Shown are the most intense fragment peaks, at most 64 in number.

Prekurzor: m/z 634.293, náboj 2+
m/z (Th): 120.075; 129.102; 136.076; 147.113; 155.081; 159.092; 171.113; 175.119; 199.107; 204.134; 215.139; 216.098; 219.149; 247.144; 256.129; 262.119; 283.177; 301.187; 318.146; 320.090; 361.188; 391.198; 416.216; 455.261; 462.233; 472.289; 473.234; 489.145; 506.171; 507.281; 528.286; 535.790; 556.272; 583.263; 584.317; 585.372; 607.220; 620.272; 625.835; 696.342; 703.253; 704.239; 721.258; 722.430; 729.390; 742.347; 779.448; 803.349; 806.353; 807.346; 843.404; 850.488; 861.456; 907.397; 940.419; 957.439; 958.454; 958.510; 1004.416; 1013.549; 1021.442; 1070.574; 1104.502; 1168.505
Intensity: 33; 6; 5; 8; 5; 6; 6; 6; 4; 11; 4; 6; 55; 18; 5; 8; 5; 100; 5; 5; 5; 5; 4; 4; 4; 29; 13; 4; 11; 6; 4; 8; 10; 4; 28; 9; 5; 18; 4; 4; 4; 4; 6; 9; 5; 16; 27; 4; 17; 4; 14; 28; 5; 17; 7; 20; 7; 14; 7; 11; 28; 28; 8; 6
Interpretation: VFNTWM[+15.9949]GDPGK 0.99
Monoisotopic mass: 1266.5703 Da
Explained intensity: 55%
Bond coverage: 10 of 10
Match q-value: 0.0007
Source protein: (S)-3-amino-2-methylpropionate transaminase (g.39442, A0A1B6FKA1)
Neutral mass: 1266.571 Da
Peaks accounted for:
129.10: y_1-H2O
147.11: y_1
155.08: internal PG
159.09: W immonium
204.13: y_2
216.10: internal NT
219.15: a_2
247.14: b_2
262.12: internal FN
283.18: y_3-H2O
301.19: y_3
320.09: internal M[+15.9949]GD
361.19: b_3
416.22: y_4
462.23: b_4
473.23: y_5
506.17: internal WM[+15.9949]GD
556.27: y_6-CH4SO
620.27: y_6
742.35: y_7-CH4SO
806.35: y_7
843.40: y_8-CH4SO
907.40: y_8
957.44: y_9-CH4SO
1004.42: y_9-NH3
1021.44: y_9
1168.51: y_10

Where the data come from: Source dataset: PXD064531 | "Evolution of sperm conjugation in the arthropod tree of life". Sample details: organism: Lepyronia quadrangularis; material: spermatostyles (pooled from several males); extract: SDS-PAGE gel slice, in-gel tryptic digest; fraction: gel slice 3. Enzyme used for proteolysis: trypsin. Spectra were acquired on Orbitrap Fusion Lumos.